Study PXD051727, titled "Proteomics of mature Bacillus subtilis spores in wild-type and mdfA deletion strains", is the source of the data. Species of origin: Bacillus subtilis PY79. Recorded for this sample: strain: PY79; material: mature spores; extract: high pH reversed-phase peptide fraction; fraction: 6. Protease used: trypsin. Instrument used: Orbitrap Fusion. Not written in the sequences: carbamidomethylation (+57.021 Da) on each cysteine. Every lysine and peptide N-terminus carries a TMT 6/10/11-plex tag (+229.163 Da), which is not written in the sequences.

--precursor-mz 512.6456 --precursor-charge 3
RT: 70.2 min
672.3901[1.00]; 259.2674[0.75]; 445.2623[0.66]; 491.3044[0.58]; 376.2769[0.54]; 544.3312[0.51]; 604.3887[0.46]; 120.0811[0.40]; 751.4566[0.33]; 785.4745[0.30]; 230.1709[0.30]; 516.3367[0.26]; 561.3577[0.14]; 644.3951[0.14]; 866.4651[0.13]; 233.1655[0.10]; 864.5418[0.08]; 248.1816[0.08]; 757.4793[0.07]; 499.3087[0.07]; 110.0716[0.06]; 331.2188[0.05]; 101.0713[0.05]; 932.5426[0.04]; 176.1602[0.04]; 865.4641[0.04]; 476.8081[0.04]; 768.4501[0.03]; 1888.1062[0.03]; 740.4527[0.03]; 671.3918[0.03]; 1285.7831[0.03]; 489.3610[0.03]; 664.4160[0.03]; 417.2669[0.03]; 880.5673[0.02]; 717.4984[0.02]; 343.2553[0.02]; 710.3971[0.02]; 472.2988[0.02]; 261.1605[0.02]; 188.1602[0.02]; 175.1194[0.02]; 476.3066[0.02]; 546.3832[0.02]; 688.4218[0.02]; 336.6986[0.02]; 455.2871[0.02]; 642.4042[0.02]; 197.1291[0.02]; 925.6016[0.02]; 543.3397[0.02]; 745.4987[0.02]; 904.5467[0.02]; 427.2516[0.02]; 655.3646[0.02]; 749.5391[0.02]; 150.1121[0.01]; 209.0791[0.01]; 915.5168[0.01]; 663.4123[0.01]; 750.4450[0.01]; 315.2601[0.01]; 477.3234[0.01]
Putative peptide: TNVQIFLDK - very high, 99%
Formula: C65[13C]8H120N14[15N]2O19; Monoisotopic mass: 1534.9125 Da; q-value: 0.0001; Neutral mass: 1534.915 Da; Residues whose order the peaks leave open: none
Explained peaks:
b4 672.3901
b2 445.2623
y2 491.3044
y1 376.2769
b3 544.3312
y3 604.3887
imm. F 120.0811
y4 751.4566
b5 785.4745
whole tag 230.1709
a3 516.3367
a4 644.3951
IF-CO internal 233.1655
y5 864.5418
a5 757.4793
b1 331.2188
imm. Q 101.0713
b6 932.5426
b5-NH3 768.4501
a2 417.2669
IF internal 261.1605
a6 904.5467
b2-H2O 427.2516
b4-NH3 655.3646
b6-NH3 915.5168